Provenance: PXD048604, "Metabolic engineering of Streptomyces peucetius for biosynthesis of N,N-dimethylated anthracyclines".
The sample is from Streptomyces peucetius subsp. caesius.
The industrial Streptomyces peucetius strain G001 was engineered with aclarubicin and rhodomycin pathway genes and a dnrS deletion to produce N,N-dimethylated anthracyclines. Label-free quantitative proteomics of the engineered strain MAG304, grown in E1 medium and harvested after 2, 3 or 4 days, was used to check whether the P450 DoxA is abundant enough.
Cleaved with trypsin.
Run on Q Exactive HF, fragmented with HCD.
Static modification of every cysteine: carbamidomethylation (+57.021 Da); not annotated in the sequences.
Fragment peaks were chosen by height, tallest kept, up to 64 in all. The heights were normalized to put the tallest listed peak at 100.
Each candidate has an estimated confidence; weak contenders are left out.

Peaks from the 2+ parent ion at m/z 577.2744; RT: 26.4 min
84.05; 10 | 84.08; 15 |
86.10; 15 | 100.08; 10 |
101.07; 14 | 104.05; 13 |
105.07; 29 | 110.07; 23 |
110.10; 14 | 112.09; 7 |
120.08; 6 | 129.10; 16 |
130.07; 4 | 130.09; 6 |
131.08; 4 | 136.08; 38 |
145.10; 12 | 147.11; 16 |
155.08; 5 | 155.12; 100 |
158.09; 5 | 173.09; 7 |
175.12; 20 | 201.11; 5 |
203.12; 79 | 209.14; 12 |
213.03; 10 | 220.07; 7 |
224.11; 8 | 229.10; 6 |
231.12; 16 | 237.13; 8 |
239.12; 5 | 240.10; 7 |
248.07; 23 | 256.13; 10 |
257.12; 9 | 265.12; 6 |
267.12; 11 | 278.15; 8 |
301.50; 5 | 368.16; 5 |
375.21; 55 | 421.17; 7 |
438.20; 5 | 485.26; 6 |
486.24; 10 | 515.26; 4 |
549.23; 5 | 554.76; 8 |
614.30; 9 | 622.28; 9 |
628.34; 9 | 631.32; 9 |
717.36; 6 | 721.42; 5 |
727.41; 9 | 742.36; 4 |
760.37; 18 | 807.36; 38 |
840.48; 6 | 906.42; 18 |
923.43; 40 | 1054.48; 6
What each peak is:
y1 +K	147.11
y2 +M	278.15
y3 +P	375.21
y5 +QQ	631.32
y6 +E	760.37
y7 +Y	923.43
b2 +VM	231.12
y1-H2O	129.10
y1-NH3	130.09
y4-H2O	485.26
y4-NH3	486.24
y5-NH3	614.30
y6-H2O	742.36
a2	203.12
int(YEQ)	421.17
int(YEQQ)	549.23
immonium E-H2O	84.05
immonium K-NH3	84.08
immonium Q	101.07
immonium M	104.05
immonium Y	136.08
Match: VMYEQQPMK [secure]
Modified residues: none | Formula: C50H80N12O15S2 | Precursor error: +3.0 ppm | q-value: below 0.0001 | Protein match: Cytochrome ubiquinol oxidase subunit I (OGH68_18355, A0ABY6I8A9) | Position in protein: 247-255 | Organism: Streptomyces peucetius | Neutral mass: 1152.534 Da